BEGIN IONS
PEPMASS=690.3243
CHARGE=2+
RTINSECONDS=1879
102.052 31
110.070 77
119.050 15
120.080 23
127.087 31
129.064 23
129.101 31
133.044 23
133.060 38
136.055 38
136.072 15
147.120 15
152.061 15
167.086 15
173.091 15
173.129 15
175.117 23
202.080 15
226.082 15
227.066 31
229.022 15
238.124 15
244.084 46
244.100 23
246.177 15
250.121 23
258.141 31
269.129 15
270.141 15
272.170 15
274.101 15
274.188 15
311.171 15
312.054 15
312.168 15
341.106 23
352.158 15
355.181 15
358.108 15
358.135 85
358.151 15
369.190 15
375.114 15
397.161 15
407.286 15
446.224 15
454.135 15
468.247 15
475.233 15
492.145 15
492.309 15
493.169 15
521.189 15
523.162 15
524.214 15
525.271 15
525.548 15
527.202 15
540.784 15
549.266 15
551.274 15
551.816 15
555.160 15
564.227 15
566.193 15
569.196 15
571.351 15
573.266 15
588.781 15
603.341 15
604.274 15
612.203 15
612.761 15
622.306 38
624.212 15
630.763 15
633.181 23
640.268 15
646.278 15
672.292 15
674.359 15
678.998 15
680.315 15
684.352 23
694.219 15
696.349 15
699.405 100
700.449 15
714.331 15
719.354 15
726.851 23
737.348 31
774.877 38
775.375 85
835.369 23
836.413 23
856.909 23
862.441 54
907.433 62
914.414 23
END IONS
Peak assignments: {"y_1 +R": 175.117, "y_3 +YH": 475.233, "y_4 +F": 622.306, "y_6 +VD": 836.413, "y_7 +A": 907.433, "b_2 +SN": 202.080, "b_6-NH3": 527.202, "imm. H": 110.070, "imm. F": 120.080, "imm. Y": 136.072}
Top hit: SNGDVAVDFYHR
Chance of being right: 0.90
Monoisotopic mass: 1378.6266 Da | Precursor error: +5.4 ppm | Intensity explained: 14% | Cleavages seen: 6 of 11 | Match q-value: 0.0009 | Order not fixed by the main ion series: S1-N2, G3-V5, V7-D8, Y10-H11

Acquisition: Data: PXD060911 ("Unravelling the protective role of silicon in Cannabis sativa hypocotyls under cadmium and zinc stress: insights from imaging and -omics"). Sample organism: Cannabis sativa. Recorded for this sample: material: hypocotyl; treatment: cadmium + silicon. The proteins were cleaved with trypsin. Peptides were fragmented with CID and the spectra were recorded on TripleTOF 6600.